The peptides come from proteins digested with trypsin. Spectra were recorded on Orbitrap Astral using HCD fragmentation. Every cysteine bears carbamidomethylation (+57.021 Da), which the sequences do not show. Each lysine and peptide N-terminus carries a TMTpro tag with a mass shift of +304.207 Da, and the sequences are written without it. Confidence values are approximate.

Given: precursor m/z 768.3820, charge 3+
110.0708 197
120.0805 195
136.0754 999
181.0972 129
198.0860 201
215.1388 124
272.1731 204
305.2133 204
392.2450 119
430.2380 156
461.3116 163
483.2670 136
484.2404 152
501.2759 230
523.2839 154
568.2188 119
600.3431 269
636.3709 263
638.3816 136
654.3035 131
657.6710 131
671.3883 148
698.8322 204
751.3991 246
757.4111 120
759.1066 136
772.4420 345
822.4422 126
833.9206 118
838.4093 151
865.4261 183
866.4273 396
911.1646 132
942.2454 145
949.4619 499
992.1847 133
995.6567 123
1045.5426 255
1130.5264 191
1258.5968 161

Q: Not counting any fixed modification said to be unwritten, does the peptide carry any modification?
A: No, there is none to report.

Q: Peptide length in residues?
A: Length: 18 residues.

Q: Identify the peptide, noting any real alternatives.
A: {"SMIDDTYQCLTAVAGTPR": "very strong, 99%"}

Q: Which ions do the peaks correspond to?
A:
m/z 136.0754: immonium Y
m/z 215.1388: internal LT
m/z 272.1731: y2
m/z 305.2133: cleaved tag
m/z 392.2450: b1
m/z 430.2380: y4
m/z 483.2670: y5-H2O
m/z 501.2759: y5
m/z 523.2839: b2
m/z 600.3431: y6
m/z 636.3709: b3
m/z 671.3883: y7
m/z 751.3991: b4
m/z 772.4420: y8
m/z 866.4273: b5
m/z 949.4619: b6-H2O
m/z 1045.5426: y10
m/z 1130.5264: b7
m/z 1258.5968: b8

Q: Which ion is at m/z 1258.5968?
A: The peak at m/z 1258.5968 comes from b8, that is, the first 8 residues (SMIDDTYQ), charge 1+.

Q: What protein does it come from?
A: Neurochondrin (NCDN, Q9UBB6), residues 150 to 167.

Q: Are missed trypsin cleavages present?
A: No missed cleavages.